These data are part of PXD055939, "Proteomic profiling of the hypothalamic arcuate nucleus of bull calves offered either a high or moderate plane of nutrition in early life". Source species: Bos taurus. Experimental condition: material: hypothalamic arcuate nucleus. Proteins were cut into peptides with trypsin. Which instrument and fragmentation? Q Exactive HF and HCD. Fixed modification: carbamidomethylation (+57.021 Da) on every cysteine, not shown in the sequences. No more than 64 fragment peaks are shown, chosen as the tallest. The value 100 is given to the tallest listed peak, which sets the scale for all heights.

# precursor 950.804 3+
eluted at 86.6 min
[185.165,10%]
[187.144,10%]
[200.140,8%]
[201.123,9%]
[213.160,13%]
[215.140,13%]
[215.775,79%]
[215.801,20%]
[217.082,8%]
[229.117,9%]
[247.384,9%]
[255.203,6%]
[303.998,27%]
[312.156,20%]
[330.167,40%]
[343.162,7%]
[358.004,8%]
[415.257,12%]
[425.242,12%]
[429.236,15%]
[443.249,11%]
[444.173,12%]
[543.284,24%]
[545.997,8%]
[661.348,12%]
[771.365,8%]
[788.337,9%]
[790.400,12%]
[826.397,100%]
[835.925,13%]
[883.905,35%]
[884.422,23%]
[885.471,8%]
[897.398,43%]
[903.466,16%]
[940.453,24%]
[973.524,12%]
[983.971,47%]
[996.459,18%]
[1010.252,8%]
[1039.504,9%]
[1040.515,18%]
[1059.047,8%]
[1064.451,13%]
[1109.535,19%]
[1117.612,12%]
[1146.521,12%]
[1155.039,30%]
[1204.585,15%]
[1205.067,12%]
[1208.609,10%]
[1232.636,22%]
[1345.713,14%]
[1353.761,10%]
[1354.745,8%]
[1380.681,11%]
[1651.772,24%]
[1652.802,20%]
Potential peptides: {"LDTLVDNLSIDPSSGDVLVGCHPNGQK": "99%"}
PTMs: only the fixed ones
Formula: C120H196N34O44S
Monoisotopic mass: 2849.3865 Da
Matched intensity: 60%
Backbone bonds with an ion: 15 of 26
Organism: Bos taurus
Measured neutral mass: 2849.390 Da
Fragment annotation:
[185.165,10%] [int. LV-CO]
[187.144,10%] [int. TL-CO]
[200.140,8%] [?]
[201.123,9%] [a2]
[213.160,13%] [int. LV]
[215.140,13%] [int. TL]
[215.775,79%] [?]
[215.801,20%] [?]
[217.082,8%] [int. DT]
[229.117,9%] [b2]
[247.384,9%] [?]
[255.203,6%] [?]
[303.998,27%] [?]
[312.156,20%] [b3-H2O]
[330.167,40%] [b3]
[343.162,7%] [int. DNL]
[358.004,8%] [?]
[415.257,12%] [a4]
[425.242,12%] [b4-H2O]
[429.236,15%] [int. DTLV]
[443.249,11%] [b4]
[444.173,12%] [int. PSSGD]
[543.284,24%] [y5]
[545.997,8%] [?]
[661.348,12%] [?]
[771.365,8%] [?]
[788.337,9%] [?]
[790.400,12%] [?]
[826.397,100%] [y16²⁺]
[835.925,13%] [?]
[883.905,35%] [y17²⁺]
[884.422,23%] [?]
[885.471,8%] [?]
[897.398,43%] [y8]
[903.466,16%] [?]
[940.453,24%] [y18²⁺]
[973.524,12%] [?]
[983.971,47%] [y19²⁺]
[996.459,18%] [y9]
[1010.252,8%] [?]
[1039.504,9%] [?]
[1040.515,18%] [y20²⁺]
[1059.047,8%] [?]
[1064.451,13%] [?]
[1109.535,19%] [y10]
[1117.612,12%] [?]
[1146.521,12%] [y22-NH3²⁺]
[1155.039,30%] [y22²⁺]
[1204.585,15%] [y23²⁺]
[1205.067,12%] [?]
[1208.609,10%] [y11]
[1232.636,22%] [?]
[1345.713,14%] [?]
[1353.761,10%] [?]
[1354.745,8%] [?]
[1380.681,11%] [y13]
[1651.772,24%] [y16]
[1652.802,20%] [?]